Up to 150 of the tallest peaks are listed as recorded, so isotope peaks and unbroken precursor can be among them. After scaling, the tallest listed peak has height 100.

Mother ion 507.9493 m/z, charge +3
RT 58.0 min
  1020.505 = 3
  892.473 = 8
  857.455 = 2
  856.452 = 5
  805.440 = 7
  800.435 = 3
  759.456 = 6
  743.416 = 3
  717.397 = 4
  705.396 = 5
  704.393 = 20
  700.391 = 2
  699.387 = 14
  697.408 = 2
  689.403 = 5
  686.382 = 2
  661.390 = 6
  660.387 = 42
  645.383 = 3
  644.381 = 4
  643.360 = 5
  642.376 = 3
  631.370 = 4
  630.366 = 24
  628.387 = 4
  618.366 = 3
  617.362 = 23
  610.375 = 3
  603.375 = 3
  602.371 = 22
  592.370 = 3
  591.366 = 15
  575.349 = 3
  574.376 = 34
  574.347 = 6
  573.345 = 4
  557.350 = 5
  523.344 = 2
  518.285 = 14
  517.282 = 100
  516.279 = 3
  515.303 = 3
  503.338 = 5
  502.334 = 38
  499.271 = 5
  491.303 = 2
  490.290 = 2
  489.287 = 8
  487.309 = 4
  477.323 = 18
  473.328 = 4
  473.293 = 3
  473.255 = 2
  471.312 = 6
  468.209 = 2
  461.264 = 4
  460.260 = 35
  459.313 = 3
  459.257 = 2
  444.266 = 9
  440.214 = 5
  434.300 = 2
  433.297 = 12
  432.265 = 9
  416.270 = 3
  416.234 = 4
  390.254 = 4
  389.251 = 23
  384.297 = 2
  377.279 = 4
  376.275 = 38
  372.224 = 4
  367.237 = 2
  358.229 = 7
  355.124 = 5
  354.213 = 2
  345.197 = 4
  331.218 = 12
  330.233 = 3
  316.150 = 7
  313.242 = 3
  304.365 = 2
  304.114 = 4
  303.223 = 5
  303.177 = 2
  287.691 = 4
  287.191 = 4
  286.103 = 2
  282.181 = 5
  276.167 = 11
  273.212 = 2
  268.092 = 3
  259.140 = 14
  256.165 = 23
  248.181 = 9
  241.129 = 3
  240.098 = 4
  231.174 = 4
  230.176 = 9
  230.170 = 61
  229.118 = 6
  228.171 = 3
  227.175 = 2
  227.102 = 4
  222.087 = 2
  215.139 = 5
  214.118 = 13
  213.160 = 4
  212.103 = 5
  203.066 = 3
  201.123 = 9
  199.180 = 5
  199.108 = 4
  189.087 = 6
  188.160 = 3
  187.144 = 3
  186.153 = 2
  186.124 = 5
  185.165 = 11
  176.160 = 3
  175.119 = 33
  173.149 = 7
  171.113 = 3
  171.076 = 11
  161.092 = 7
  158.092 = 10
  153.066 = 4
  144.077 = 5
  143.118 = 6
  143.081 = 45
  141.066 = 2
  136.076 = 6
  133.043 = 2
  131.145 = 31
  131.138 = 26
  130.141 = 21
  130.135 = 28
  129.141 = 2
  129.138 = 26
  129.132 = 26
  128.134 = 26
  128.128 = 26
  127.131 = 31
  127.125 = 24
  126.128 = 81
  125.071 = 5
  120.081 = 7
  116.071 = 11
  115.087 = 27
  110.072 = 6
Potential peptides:
  (+229.16)-TEGISTSDIITR, 99%
Bond coverage: 11 of 11 | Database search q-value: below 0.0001 | Precursor neutral mass: 1520.826 Da | Order taken from the database: none
Peak assignments:
- 175.119: y1 +R
- 276.167: y2 +T
- 389.251: y3 +I
- 502.334: y4 +I
- 617.362: y5 +D
- 704.393: y6 +S
- 805.440: y7 +T
- 892.473: y8 +S
- 331.218: b1 +(+229.16)-T
- 460.260: b2 +E
- 517.282: b3 +G
- 630.366: b4 +I
- 717.397: b5 +S
- 1020.505: b8 +TSD
- 158.092: y1-NH3
- 259.140: y2-NH3
- 372.224: y3-NH3
- 186.124: y3-H2O++
- 686.382: y6-H2O
- 499.271: b3-H2O
- 699.387: b5-H2O
- 800.435: b6-H2O
- 303.223: a1
- 432.265: a2
- 489.287: a3
- 602.371: a4
- 689.403: a5
- 286.103: TSD-H2O internal
- 304.114: TSD internal
- 316.150: SDI internal
- 230.170: cleaved tag
- 126.128: reporter
- 127.125: reporter
- 127.131: reporter
- 128.128: reporter
- 128.134: reporter
- 129.132: reporter
- 129.138: reporter
- 129.141: reporter
- 130.135: reporter
- 130.141: reporter
- 131.138: reporter
- 131.145: reporter
- 231.174: cleaved tag M+1
- 390.254: y3 M+1
- 461.264: b2 M+1
- 490.290: a3 M+1
- 503.338: y4 M+1
- 518.285: b3 M+1
- 603.375: a4 M+1
- 618.366: y5 M+1
- 631.370: b4 M+1
- 700.391: b5-H2O M+1
- 705.396: y6 M+1

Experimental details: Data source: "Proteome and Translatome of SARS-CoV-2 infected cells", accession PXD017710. Organism: Homo sapiens. The sample: run type: fraction series; material: cells; fraction: 3. Digestion was done with trypsin. Which instrument and fragmentation? Q Exactive HF and HCD.